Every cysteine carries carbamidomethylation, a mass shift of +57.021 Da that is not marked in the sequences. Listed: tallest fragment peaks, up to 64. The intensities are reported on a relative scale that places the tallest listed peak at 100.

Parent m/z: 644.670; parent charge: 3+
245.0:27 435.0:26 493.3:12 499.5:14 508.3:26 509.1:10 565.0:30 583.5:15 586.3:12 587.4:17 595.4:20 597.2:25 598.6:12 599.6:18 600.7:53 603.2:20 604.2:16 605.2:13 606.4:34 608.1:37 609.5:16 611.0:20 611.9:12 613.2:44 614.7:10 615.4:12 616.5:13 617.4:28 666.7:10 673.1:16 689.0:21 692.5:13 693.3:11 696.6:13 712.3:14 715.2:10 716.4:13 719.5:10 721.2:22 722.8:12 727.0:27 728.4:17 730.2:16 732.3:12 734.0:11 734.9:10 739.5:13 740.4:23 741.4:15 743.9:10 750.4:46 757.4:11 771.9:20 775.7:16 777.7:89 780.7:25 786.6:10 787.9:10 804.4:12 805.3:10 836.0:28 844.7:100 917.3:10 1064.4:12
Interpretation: DRIAFHKFLSENTKPE
Probability: 0.99
Also possible: n/a
Mods: none
Molecular formula: C87H134N24O26
Cleavages seen: 9 of 15
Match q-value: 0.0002
Precursor neutral mass: 1930.988 Da
Order not fixed by the main ion series: R2-F5, N12-K14, P15-E16
Ion assignments:
245.0 27 y2
435.0 26 n/a
493.3 12 n/a
499.5 14 n/a
508.3 26 b8++
509.1 10 n/a
565.0 30 b9++
583.5 15 n/a
586.3 12 b5-NH3
587.4 17 n/a
595.4 20 n/a
597.2 25 n/a
598.6 12 n/a
599.6 18 n/a
600.7 53 n/a
603.2 20 b5
604.2 16 n/a
605.2 13 n/a
606.4 34 y15+++
608.1 37 b10++
609.5 16 n/a
611.0 20 n/a
611.9 12 n/a
613.2 44 n/a
614.7 10 n/a
615.4 12 n/a
616.5 13 n/a
617.4 28 n/a
666.7 10 n/a
673.1 16 b11++
689.0 21 n/a
692.5 13 n/a
693.3 11 n/a
696.6 13 n/a
712.3 14 n/a
715.2 10 n/a
716.4 13 n/a
719.5 10 n/a
721.2 22 n/a
722.8 12 n/a
727.0 27 n/a
728.4 17 n/a
730.2 16 n/a
732.3 12 n/a
734.0 11 n/a
734.9 10 n/a
739.5 13 n/a
740.4 23 b6
741.4 15 n/a
743.9 10 n/a
750.4 46 n/a
757.4 11 n/a
771.9 20 n/a
775.7 16 n/a
777.7 89 n/a
780.7 25 n/a
786.6 10 n/a
787.9 10 n/a
804.4 12 y7
805.3 10 n/a
836.0 28 n/a
844.7 100 b14++
917.3 10 y8
1064.4 12 y9

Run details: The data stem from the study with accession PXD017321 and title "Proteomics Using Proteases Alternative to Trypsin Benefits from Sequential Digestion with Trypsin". Organism(s): Schizosaccharomyces pombe OY26. Conditions of this sample: strain: oy26; material: whole cell lysate; extract: in-gel digest with AspN. Digestion was done with Asp-N. Instrument: LTQ Orbitrap Elite; fragmentation: CID. Low-resolution MS/MS; allow 0.5 m/z on fragment masses.